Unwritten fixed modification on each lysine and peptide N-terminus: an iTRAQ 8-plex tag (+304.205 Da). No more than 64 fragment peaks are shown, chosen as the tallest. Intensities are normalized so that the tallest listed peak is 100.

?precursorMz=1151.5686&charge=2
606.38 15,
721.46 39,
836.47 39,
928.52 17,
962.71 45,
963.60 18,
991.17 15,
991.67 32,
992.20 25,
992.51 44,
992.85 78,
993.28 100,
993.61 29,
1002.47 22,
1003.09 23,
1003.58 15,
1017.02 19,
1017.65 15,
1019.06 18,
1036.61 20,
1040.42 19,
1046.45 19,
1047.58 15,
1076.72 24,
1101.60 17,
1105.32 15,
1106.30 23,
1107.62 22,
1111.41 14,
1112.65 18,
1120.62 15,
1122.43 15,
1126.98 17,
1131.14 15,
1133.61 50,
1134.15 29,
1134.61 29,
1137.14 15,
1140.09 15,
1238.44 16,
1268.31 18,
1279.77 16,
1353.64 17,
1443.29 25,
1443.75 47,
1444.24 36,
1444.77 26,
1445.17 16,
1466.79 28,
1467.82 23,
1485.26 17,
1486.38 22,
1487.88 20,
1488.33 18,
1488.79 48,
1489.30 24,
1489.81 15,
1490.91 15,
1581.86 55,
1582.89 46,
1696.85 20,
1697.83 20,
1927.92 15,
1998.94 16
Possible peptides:
- ATEN(deam)DIYNFFSPLNPVR, tentative, 45%
- something unlisted, tentative, 55%
Precursor neutral mass: 2301.123 Da
Matched peaks: y9 at 1076.72 | y11 at 1353.64 | y12 at 1466.79 | y13 at 1581.86 | y14 at 1696.85 | b3 at 606.38 | b4 at 721.46 | b5 at 836.47 | b7 at 1112.65 | y12 isotope at 1467.82 | y13 isotope at 1582.89 | y14 isotope at 1697.83

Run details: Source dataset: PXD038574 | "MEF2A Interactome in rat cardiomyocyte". The biological source of the sample is Rattus norvegicus. Conditions of this sample: strain: Sprague Dawley; material: primary neonatal cardiomyocytes; treatment: anti-Flag immunoprecipitation; medium: DMEM/F12 with 10% fetal bovine serum; mixed conditions: 3 Flag-MEF2A transfected and 3 non-transfected control IPs. enzyme=trypsin. These are CID spectra acquired on Orbitrap Fusion. Low-resolution MS/MS; allow 0.5 m/z on fragment masses.